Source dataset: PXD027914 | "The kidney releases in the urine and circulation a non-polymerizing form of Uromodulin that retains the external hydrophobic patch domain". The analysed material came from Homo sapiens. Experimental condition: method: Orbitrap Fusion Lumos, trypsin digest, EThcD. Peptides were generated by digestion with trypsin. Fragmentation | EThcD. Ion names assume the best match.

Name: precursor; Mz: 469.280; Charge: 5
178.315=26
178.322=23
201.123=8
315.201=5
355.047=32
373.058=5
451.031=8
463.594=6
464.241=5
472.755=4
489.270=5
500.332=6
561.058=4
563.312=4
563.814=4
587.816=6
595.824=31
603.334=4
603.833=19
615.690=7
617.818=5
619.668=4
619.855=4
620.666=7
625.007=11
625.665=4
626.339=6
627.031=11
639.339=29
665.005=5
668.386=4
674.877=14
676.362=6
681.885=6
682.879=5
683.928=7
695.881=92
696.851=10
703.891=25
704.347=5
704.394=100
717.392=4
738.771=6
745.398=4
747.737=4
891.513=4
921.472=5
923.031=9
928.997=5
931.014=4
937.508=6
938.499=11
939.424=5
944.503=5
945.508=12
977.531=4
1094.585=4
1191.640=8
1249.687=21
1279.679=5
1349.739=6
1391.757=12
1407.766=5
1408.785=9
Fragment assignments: 489.270 c8 2+; 500.332 z4; 683.928 z12 2+; 745.398 c13 2+; 977.531 c8
Likeliest peptide: VVLHPNYHQVDIGLIKLKQK
P(correct): 60%
Alternative assignments: -